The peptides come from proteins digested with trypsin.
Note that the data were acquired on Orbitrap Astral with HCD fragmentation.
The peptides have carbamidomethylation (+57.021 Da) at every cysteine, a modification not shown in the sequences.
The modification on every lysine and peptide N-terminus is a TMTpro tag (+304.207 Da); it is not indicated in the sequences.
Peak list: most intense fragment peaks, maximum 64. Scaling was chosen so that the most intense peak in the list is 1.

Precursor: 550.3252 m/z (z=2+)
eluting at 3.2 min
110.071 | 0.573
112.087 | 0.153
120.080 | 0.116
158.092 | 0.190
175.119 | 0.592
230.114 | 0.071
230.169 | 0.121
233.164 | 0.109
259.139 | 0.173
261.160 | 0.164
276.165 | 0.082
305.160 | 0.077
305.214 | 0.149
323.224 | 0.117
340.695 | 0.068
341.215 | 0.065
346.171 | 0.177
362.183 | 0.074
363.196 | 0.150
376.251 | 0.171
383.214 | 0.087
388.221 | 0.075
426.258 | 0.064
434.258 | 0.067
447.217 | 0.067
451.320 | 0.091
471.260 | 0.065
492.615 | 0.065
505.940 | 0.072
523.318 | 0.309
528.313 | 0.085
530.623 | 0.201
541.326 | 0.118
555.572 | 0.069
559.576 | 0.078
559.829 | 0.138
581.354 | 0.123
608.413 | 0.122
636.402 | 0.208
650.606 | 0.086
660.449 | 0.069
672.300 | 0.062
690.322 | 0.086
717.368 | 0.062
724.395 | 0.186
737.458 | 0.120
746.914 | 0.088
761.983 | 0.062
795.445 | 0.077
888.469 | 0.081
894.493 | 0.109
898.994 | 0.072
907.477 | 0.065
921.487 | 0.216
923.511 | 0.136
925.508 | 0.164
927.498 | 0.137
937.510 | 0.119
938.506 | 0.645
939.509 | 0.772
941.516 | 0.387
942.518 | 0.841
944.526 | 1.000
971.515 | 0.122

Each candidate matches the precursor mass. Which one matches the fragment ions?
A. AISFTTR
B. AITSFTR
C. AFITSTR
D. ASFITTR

Answer: C
Ion types: b and y; matched: 4 for A, 4 for B, 7 for C and 4 for D.

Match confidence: 99%
Peak labels: 112.087 Imm-R-NH3, 120.080 Imm-F, 158.092 y1-NH3, 175.119 y1, 259.139 y2-NH3, 276.165 y2, 305.214 cleaved tag, 346.171 y3-NH3, 363.196 y3, 376.251 b1, 447.217 y4-NH3, 523.318 b2, 608.413 a3, 636.402 b3, 724.395 y6